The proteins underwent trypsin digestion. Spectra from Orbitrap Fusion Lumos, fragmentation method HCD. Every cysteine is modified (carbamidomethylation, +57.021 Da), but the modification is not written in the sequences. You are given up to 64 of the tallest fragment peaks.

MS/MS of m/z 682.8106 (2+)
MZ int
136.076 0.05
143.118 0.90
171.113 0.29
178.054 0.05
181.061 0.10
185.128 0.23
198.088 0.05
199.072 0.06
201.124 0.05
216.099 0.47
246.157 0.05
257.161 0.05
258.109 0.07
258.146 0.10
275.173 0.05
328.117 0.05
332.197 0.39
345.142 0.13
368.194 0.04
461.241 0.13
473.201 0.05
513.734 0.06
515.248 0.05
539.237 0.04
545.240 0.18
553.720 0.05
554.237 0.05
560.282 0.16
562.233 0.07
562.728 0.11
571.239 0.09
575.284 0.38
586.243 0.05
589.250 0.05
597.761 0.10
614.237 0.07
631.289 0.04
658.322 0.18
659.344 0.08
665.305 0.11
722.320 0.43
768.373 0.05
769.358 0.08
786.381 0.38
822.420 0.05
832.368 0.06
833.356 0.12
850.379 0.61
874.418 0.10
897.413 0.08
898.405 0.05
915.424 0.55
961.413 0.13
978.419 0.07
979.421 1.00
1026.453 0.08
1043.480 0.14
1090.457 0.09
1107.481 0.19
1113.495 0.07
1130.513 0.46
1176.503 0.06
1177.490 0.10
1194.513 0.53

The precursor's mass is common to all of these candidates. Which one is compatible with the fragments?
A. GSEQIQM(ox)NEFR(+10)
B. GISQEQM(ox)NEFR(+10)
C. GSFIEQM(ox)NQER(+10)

B, namely GISQEQM(ox)NEFR(+10). Number of matched b and y ions: 7 for A, 13 for B and 1 for C.

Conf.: 99%
Interpreted peaks: 143.12 a2, 171.11 b2, 185.13 y1, 198.09 internal SQ-H2O, 201.12 internal IS, 216.10 internal SQ, 258.11 internal QE, 258.15 b3, 332.20 y2, 345.14 internal SQE, 368.19 b4-H2O, 461.24 y3, 473.20 internal SQEQ, 515.25 b5, 545.24 y8-H2O^2, 575.28 y4, 589.25 y9-NH3^2, 597.76 y9^2, 658.32 y5-CH4SO, 722.32 y5, 786.38 y6-CH4SO, 832.37 y6-H2O, 833.36 y6-NH3, 850.38 y6, 915.42 y7-CH4SO, 961.41 y7-H2O, 979.42 y7, 1043.48 y8-CH4SO, 1090.46 y8-NH3, 1107.48 y8, 1130.51 y9-CH4SO, 1176.50 y9-H2O, 1177.49 y9-NH3, 1194.51 y9